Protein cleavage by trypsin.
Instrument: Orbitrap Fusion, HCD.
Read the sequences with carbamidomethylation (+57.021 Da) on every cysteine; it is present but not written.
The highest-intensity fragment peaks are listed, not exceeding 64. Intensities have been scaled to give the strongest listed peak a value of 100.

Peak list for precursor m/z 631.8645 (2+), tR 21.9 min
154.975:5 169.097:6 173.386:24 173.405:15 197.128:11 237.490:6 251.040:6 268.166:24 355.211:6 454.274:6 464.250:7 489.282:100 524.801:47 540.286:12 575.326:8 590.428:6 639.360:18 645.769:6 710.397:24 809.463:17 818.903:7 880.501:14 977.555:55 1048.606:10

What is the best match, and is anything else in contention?
LTAPAVAVGQAHK
How sure: 99%
Alternative assignments: none close

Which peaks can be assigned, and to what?
489.282 → y10(2+)
977.555 → y10
524.801 → y11(2+)
268.166 → b3-18
710.397 → y7
639.360 → y6
809.463 → y8
880.501 → y9
540.286 → y5
197.128 → b2-18
1048.606 → y11
575.326 → y12(2+)
454.274 → b5
355.211 → y3
169.097 → int. AP

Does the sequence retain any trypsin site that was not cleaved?
The peptide contains none.